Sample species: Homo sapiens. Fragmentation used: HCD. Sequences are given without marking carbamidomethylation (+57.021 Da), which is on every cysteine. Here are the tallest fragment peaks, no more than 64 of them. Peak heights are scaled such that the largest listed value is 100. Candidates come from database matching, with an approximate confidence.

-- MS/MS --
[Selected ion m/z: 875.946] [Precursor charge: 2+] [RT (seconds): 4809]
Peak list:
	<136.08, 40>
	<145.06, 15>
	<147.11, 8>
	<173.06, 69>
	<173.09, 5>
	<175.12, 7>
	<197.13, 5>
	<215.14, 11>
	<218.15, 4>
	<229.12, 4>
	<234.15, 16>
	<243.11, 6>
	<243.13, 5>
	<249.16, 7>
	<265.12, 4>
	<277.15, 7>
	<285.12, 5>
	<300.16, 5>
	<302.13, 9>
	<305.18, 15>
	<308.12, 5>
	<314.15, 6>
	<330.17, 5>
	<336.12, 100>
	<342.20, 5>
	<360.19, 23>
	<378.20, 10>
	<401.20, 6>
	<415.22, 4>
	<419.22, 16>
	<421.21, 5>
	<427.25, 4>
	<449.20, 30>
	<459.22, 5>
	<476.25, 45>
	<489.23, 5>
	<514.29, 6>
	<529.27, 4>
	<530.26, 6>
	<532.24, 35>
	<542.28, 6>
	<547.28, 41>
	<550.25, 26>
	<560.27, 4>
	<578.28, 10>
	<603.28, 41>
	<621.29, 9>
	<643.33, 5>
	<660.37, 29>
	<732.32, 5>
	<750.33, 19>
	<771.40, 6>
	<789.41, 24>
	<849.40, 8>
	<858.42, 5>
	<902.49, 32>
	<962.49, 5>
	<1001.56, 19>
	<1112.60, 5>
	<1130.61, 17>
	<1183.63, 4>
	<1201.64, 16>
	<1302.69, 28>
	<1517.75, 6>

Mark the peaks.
{"147.11": "y_1 +K", "234.15": "y_2 +S", "305.18": "y_3 +A", "419.22": "y_4 +N", "476.25": "y_5 +G", "547.28": "y_6 +A", "660.37": "y_7 +L", "789.41": "y_8 +E", "902.49": "y_9 +L", "1001.56": "y_10 +V", "1130.61": "y_11 +E", "1201.64": "y_12 +A", "1302.69": "y_13 +T", "173.06": "b_1 +[+43.0058]-E", "336.12": "b_2 +Y", "449.20": "b_3 +L", "550.25": "b_4 +T", "621.29": "b_5 +A", "750.33": "b_6 +E", "849.40": "b_7 +V", "962.49": "b_8 +L", "1517.75": "b_14", "459.22": "y_5-NH3", "529.27": "y_6-H2O", "530.26": "y_6-NH3", "771.40": "y_8-H2O", "1112.60": "y_11-H2O", "1183.63": "y_12-H2O", "532.24": "b_4-H2O", "603.28": "b_5-H2O", "732.32": "b_6-H2O", "145.06": "a_1", "308.12": "a_2", "421.21": "a_3", "173.09": "int(TA)", "197.13": "int(LT-H2O)", "215.14": "int(LT)", "229.12": "int(EV)", "243.11": "int(AGN)", "243.13": "int(LE)", "249.16": "int(YL-CO)", "277.15": "int(YL)", "300.16": "int(AEV)", "302.13": "int(TAE)", "314.15": "int(AGNA)", "342.20": "int(EVL)", "360.19": "int(YLT-H2O)", "378.20": "int(YLT)", "401.20": "int(TAEV)", "415.22": "int(LTAE)", "427.25": "int(LELA)", "136.08": "Y immonium"}

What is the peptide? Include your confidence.
[+43.0058]-EYLTAEVLELAGNASK [99%]

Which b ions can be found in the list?
b1, b2, b3, b4, b5, b6, b7, b8 and b14.

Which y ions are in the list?
y1, y2, y3, y4, y5, y6, y7, y8, y9, y10, y11, y12 and y13.

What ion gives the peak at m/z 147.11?
Peak at m/z 147.11, assigned y_1: the last residue (K), charge 1+.

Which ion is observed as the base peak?
The peak at m/z 336.12 comes from b_2, that is, the first 2 residues (EY), charge 1+.